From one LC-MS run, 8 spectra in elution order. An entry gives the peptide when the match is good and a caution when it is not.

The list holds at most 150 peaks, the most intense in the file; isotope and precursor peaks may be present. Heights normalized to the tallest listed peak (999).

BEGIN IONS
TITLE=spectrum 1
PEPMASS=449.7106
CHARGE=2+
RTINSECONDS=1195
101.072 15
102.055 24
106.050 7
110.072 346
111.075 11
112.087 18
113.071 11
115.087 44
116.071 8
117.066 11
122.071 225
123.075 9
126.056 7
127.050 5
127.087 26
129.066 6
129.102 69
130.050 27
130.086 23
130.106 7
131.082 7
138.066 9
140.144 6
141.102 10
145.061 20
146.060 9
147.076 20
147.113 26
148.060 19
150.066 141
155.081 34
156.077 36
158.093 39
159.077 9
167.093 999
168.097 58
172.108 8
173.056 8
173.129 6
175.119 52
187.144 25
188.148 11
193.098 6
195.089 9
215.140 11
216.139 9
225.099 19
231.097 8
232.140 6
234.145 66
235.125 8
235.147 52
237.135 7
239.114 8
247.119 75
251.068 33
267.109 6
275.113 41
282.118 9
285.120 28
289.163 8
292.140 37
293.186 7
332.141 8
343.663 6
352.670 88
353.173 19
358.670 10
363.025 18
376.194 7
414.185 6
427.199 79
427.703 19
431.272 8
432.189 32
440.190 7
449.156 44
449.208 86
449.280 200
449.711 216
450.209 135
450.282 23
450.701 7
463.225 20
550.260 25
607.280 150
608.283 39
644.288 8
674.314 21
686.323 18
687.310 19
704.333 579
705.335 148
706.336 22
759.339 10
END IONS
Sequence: GHPGSSSGGR (0.99)
Elemental formula: C34H55N15O14
Annotated peaks:
- 110.072: imm. H
- 111.075: imm. H isotope
- 112.087: imm. R-NH3
- 117.066: int(GS-CO)
- 127.050: int(GS-H2O)
- 127.087: int(PG-CO)
- 145.061: int(GS)
- 155.081: int(PG)
- 158.093: y1-NH3
- 167.093: a2
- 168.097: a2 isotope
- 175.119: y1
- 195.089: b2
- 232.140: y2
- 289.163: y3
- 292.140: b3
- 343.663: y8-H2O^2
- 352.670: y8^2
- 353.173: y8^2 isotope
- 376.194: y4
- 449.711: parent^2
- 450.209: parent^2 isotope
- 463.225: y5
- 550.260: y6
- 607.280: y7
- 608.283: y7 isotope
- 686.323: y8-H2O
- 687.310: y8-NH3
- 704.333: y8
- 705.335: y8 isotope
- 706.336: y8 2nd isotope

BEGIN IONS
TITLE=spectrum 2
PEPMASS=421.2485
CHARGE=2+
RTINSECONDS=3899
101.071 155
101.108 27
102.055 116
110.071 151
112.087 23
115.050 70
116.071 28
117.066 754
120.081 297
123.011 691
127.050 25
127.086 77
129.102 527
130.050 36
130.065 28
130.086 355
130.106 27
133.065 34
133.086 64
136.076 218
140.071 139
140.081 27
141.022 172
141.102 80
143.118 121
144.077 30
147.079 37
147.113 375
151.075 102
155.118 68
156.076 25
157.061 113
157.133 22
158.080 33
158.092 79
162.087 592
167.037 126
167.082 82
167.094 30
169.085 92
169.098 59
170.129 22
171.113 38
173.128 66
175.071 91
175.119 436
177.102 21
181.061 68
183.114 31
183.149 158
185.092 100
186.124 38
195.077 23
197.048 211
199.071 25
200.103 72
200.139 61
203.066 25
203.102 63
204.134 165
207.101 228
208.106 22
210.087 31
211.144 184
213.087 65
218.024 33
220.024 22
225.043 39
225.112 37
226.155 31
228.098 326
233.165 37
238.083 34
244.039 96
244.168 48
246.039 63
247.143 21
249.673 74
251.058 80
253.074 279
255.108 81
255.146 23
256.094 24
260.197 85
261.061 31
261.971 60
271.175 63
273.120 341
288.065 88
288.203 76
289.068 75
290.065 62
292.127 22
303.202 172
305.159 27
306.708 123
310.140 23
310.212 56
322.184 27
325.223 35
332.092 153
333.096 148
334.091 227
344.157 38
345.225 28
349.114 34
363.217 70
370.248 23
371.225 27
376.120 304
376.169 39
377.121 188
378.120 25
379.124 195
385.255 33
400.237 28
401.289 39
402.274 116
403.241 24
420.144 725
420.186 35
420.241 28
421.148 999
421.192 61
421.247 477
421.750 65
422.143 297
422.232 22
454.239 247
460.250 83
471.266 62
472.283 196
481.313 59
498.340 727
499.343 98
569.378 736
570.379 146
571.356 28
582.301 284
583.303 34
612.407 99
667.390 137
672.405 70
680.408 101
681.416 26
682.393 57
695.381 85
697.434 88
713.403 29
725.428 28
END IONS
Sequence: [Carbamidomethyl]-SQAPLLR (0.85)
Elemental formula: C36H64N12O11
Annotated peaks:
- 101.071: imm. Q
- 112.087: imm. R-NH3
- 117.066: a1
- 158.092: y1-NH3
- 175.119: y1
- 249.673: y4^2
- 255.108: b2-H2O
- 256.094: b2-NH3
- 271.175: y2-NH3
- 273.120: b2
- 288.203: y2
- 344.157: b3
- 401.289: y3
- 421.247: parent^2
- 421.750: parent^2 isotope
- 481.313: y4-NH3
- 498.340: y4
- 499.343: y4 isotope
- 569.378: y5
- 570.379: y5 isotope
- 680.408: y6-NH3
- 681.416: y6-NH3 isotope
- 697.434: y6

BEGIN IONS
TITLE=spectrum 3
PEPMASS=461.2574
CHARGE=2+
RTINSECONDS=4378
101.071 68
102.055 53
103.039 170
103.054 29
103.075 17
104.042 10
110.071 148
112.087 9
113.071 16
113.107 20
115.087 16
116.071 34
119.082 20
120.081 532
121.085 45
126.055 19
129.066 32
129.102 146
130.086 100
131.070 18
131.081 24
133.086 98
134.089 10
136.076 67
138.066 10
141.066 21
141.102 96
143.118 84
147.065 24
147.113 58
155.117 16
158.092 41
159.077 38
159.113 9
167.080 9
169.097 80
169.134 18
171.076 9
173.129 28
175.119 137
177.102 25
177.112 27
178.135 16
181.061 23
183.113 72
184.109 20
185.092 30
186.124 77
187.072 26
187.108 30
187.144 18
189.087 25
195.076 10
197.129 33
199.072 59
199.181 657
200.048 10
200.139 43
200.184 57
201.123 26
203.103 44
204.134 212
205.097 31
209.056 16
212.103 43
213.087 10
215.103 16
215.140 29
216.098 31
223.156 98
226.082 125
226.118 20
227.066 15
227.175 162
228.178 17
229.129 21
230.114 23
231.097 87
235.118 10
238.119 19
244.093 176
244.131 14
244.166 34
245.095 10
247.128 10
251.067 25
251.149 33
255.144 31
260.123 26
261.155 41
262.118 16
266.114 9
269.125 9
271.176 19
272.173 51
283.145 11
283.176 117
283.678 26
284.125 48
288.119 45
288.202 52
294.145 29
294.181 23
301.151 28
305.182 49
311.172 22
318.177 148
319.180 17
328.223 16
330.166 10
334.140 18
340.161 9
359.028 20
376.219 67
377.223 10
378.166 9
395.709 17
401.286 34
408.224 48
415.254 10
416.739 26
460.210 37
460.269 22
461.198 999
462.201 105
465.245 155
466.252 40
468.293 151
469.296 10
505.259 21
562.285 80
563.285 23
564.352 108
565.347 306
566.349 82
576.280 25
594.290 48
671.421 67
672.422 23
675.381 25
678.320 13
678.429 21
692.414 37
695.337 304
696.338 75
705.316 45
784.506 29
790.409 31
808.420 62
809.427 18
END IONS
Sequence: LLTEFNK[Carbamidomethyl] (0.50) / LLTE[Carbamidomethyl]FNK (0.10)
Annotated peaks, assuming the first:
- 102.055: imm. E
- 120.081: imm. F
- 121.085: imm. F isotope
- 186.124: y1-H2O
- 187.108: y1-NH3
- 199.181: a2
- 200.184: a2 isotope
- 204.134: y1
- 227.175: b2
- 228.178: b2 isotope
- 301.151: y2-NH3
- 318.177: y2
- 319.180: y2 isotope
- 328.223: b3
- 378.166: int(TEF)
- 395.709: y6-H2O^2
- 465.245: y3
- 466.252: y3 isotope
- 576.280: y4-H2O
- 594.290: y4
- 695.337: y5
- 696.338: y5 isotope
- 790.409: y6-H2O
- 808.420: y6
- 809.427: y6 isotope

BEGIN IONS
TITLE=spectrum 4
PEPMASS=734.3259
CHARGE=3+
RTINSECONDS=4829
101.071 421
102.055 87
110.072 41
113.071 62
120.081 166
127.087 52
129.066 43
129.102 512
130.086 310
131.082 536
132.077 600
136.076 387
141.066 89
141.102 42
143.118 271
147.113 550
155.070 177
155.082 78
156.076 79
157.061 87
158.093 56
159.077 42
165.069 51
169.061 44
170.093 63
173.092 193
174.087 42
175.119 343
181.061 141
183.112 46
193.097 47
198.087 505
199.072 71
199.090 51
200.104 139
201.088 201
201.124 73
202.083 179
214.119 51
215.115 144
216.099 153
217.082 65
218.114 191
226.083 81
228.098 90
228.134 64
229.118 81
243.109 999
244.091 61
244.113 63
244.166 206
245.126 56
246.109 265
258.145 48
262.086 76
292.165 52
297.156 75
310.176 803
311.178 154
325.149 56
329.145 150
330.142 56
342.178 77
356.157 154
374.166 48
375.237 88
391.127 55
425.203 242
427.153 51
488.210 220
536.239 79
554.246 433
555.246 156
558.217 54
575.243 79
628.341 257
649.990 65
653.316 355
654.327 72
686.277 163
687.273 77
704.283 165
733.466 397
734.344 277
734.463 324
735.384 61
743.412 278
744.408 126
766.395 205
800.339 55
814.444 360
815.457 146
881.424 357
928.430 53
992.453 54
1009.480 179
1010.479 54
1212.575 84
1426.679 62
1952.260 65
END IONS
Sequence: [Carbamidomethyl]-TSQNSELNNM[Oxidation]QDLVEDYK (0.85)
Elemental formula: C89H141N25O38S
Annotated peaks:
- 101.071: imm. Q
- 102.055: imm. E
- 129.102: y1-H2O
- 130.086: y1-NH3
- 131.082: a1
- 136.076: imm. Y
- 147.113: y1
- 159.077: b1
- 218.114: a2
- 228.098: b2-H2O
- 246.109: b2
- 292.165: y2-H2O
- 310.176: y2
- 311.178: y2 isotope
- 330.142: int(SQN)
- 342.178: int(LNN)
- 356.157: b3-H2O
- 374.166: b3
- 391.127: int(M[Oxidation]QD)
- 425.203: y3
- 488.210: b4
- 536.239: y4-H2O
- 554.246: y4
- 555.246: y4 isotope
- 558.217: b5-NH3
- 575.243: b5
- 653.316: y5
- 686.277: b6-H2O
- 704.283: b6
- 766.395: y6
- 800.339: b7-NH3
- 881.424: y7
- 992.453: y8-NH3
- 1009.480: y8
- 1010.479: y8 isotope

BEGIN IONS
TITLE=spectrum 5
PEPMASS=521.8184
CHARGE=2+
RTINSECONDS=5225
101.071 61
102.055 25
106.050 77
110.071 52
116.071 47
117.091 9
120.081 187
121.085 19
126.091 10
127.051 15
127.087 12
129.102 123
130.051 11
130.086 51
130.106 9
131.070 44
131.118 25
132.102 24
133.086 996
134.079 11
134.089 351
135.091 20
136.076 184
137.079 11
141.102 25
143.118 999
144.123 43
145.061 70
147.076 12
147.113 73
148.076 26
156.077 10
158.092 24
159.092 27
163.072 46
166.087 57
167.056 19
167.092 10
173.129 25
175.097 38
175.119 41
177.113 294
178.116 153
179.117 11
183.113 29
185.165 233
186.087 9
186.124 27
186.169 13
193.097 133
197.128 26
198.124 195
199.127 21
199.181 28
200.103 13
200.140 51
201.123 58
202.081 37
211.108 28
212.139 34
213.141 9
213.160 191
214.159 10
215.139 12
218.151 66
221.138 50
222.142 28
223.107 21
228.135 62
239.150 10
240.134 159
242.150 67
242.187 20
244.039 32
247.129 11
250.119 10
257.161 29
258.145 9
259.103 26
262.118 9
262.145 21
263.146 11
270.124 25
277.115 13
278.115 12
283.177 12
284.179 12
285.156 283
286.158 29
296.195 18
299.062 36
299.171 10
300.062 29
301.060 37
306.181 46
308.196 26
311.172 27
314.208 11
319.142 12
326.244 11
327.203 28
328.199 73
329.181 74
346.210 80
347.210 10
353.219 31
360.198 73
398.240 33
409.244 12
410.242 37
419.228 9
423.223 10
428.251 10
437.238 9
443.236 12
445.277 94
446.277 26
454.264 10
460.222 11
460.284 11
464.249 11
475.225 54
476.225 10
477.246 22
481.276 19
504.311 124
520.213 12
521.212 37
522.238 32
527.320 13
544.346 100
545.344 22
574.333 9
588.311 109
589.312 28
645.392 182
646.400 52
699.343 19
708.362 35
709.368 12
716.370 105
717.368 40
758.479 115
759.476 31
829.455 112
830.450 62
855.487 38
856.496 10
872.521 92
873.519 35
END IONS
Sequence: [Carbamidomethyl]-LNITVVQAK (0.90)
Elemental formula: C46H83N13O14
Annotated peaks:
- 101.071: imm. Q
- 129.102: y1-H2O
- 130.086: y1-NH3
- 130.106: y1-H2O isotope
- 143.118: a1
- 144.123: a1 isotope
- 147.113: y1
- 200.140: y2-H2O
- 201.123: y2-NH3
- 218.151: y2
- 257.161: a2
- 285.156: b2
- 286.158: b2 isotope
- 296.195: int(ITV-H2O)
- 299.171: int(VQA)
- 314.208: int(ITV)
- 327.203: int(VVQ)
- 328.199: y3-H2O
- 329.181: y3-NH3
- 346.210: y3
- 347.210: y3 isotope
- 398.240: b3
- 428.251: y4-NH3
- 445.277: y4
- 446.277: y4 isotope
- 481.276: b4-H2O
- 527.320: y5-NH3
- 544.346: y5
- 545.344: y5 isotope
- 645.392: y6
- 646.400: y6 isotope
- 758.479: y7
- 759.476: y7 isotope
- 855.487: y8-NH3
- 856.496: y8-NH3 isotope
- 872.521: y8
- 873.519: y8 isotope

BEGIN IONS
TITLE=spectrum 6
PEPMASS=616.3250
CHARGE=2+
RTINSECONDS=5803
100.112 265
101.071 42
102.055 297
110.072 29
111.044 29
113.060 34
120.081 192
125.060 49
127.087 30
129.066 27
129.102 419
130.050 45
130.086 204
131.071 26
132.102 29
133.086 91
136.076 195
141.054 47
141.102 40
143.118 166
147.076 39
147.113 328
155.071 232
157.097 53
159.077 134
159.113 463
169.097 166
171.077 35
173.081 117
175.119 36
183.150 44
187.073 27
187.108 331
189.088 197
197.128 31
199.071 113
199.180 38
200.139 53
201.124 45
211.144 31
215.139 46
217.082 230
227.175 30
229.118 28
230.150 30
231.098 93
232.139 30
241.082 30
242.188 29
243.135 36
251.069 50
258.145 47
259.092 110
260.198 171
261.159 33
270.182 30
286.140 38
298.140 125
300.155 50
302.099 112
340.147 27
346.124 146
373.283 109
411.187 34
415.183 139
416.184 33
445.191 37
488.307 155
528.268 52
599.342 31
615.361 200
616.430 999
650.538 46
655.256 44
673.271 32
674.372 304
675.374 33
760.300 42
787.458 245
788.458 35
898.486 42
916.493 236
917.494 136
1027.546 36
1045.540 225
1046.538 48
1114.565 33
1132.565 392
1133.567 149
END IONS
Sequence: VSEEIE[Carbamidomethyl]DIIK (0.75)
Annotated peaks:
- 102.055: imm. E
- 129.102: y1-H2O
- 130.086: y1-NH3
- 147.113: y1
- 159.113: a2
- 169.097: b2-H2O
- 187.108: b2
- 189.088: int(SE-CO)
- 199.071: int(SE-H2O)
- 199.180: int(II-CO)
- 201.124: int(DI-CO)
- 215.139: int(EI-CO)
- 217.082: int(SE)
- 227.175: int(II)
- 229.118: int(DI)
- 231.098: int(EE-CO)
- 241.082: int(EE-H2O)
- 242.188: y2-H2O
- 243.135: int(EI)
- 259.092: int(EE)
- 260.198: y2
- 298.140: b3-H2O
- 300.155: int(IE[Carbamidomethyl])
- 302.099: int(E[Carbamidomethyl]D)
- 346.124: int(SEE)
- 373.283: y3
- 415.183: int(IE[Carbamidomethyl]D)
- 416.184: int(IE[Carbamidomethyl]D) isotope
- 445.191: b4
- 488.307: y4
- 528.268: int(IE[Carbamidomethyl]DI)
- 674.372: y5
- 675.374: y5 isotope
- 787.458: y6
- 788.458: y6 isotope
- 898.486: y7-H2O
- 916.493: y7
- 917.494: y7 isotope
- 1027.546: y8-H2O
- 1045.540: y8
- 1046.538: y8 isotope
- 1114.565: y9-H2O
- 1132.565: y9
- 1133.567: y9 isotope

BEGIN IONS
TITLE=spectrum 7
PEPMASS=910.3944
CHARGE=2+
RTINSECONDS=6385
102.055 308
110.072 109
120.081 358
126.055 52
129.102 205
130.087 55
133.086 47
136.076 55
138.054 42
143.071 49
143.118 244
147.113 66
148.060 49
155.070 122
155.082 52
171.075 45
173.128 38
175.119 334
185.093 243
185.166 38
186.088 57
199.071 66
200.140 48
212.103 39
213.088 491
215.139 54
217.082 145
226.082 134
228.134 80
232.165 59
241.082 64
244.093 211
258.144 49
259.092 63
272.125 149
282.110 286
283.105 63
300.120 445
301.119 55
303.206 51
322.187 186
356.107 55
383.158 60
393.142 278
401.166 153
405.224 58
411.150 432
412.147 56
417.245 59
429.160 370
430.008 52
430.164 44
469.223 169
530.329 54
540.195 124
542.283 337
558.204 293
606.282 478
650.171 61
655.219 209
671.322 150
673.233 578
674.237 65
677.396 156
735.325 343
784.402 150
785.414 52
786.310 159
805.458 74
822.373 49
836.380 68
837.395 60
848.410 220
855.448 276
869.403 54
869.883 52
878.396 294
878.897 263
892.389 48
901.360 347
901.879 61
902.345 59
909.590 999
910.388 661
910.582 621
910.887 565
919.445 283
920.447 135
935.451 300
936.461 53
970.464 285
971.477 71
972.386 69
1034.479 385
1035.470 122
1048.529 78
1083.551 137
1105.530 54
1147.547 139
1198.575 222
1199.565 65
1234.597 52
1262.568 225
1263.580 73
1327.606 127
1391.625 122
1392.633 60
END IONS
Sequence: [Delta:H(2)C(2)]-EGSEEDLDALEHM[Oxidation]FR (0.90)
Annotated peaks:
- 102.055: imm. E
- 110.072: imm. H
- 120.081: imm. F
- 175.119: y1
- 185.093: a2
- 199.071: int(SE-H2O)
- 213.088: b2
- 217.082: int(SE)
- 241.082: int(EE-H2O)
- 259.092: int(EE)
- 272.125: a3
- 282.110: b3-H2O
- 300.120: b3
- 322.187: y2
- 401.166: a4
- 405.224: y3-CH4SO
- 411.150: b4-H2O
- 429.160: b4
- 430.164: b4 isotope
- 469.223: y3
- 540.195: b5-H2O
- 542.283: y4-CH4SO
- 558.204: b5
- 606.282: y4
- 655.219: b6-H2O
- 671.322: y5-CH4SO
- 673.233: b6
- 674.237: b6 isotope
- 735.325: y5
- 786.310: b7
- 848.410: y6
- 855.448: y7-CH4SO
- 878.396: parent-CH4SO^2
- 878.897: parent-CH4SO^2 isotope
- 901.879: parent-NH3^2
- 919.445: y7
- 920.447: y7 isotope
- 972.386: b9
- 1034.479: y8
- 1147.547: y9
- 1391.625: y11
- 1392.633: y11 isotope

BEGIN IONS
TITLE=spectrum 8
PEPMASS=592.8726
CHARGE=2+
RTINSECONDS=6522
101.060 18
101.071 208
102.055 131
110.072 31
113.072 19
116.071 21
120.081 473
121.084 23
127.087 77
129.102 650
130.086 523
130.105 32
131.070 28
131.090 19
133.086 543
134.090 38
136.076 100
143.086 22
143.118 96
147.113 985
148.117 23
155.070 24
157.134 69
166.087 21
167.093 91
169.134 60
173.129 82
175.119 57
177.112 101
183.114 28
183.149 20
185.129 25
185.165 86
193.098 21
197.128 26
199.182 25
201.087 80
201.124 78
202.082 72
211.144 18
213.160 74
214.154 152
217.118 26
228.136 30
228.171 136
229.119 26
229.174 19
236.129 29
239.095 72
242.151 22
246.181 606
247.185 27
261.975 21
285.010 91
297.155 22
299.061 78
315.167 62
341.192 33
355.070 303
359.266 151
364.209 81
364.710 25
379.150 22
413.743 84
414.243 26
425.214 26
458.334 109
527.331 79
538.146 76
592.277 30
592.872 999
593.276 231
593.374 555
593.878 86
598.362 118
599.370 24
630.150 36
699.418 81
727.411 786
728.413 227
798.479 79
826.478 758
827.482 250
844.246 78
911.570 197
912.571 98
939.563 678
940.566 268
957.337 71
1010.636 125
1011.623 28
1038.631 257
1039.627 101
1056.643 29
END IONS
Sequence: no confident match

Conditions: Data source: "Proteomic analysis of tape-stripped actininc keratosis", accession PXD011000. Species sampled: Homo sapiens. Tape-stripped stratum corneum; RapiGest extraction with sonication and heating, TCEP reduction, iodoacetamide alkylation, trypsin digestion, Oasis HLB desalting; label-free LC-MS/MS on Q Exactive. Recorded for this sample: material: skin stratum corneum (tape strip); clinical group: normal skin. Enzyme: trypsin. MS/MS on Q Exactive, fragmentation by HCD.